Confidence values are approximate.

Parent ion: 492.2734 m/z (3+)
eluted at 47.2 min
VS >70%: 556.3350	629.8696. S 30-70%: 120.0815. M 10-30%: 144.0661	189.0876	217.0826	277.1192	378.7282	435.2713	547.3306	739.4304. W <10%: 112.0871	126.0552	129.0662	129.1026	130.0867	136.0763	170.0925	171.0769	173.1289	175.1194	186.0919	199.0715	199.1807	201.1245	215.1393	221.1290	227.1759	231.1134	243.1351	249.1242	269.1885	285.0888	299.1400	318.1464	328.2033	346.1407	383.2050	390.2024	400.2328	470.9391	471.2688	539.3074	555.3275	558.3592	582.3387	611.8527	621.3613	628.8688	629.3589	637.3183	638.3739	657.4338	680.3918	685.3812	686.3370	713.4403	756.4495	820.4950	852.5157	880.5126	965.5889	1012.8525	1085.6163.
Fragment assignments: 175.1194 is y1 +R; 400.2328 is y3 +PQ; 556.3350 is y4 +R; 328.2033 is y5^2 +V; 756.4495 is y6 +T; 378.7282 is y6^2; 435.2713 is y7^2 +I; 629.8696 is y10^2 +FEL; 680.3918 is y11^2 +T; 217.0826 is b2 +N(deam)T; 383.2050 is y3-NH3; 539.3074 is y4-NH3; 638.3739 is y5-NH3; 739.4304 is y6-NH3; 852.5157 is y7-NH3; 965.5889 is y8-NH3; 547.3306 is y9-H2O^2; 621.3613 is y10-NH3^2; 199.0715 is b2-H2O; 346.1407 is b3-H2O; 189.0876 is a2; 173.1289 is int(TV-CO); 199.1807 is int(LI-CO); 201.1245 is int(TV); 215.1393 is int(IT); 221.1290 is int(TF-CO); 227.1759 is int(LI); 231.1134 is int(TF-H2O); 243.1351 is int(EL); 249.1242 is int(TF); 277.1192 is int(FE); 390.2024 is int(FEL); 112.0871 is Imm-R-NH3; 120.0815 is Imm-F
Candidate: N(deam)TFELITVRPQR - very high, 99%
Mods: deamidation on N1
Theoretical neutral mass: 1473.7940 Da
Precursor mass error: +3.0 ppm
Intensity explained: 82%
Protein: Anillin (ANLN, Q9NQW6)
Location: 1054-1065
Organism: Homo sapiens
Neutral mass: 1473.798 Da
Order taken from the database: F3-L5, P10-Q11

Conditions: Sample organism: Homo sapiens. Digestion: trypsin. Fragmented by HCD.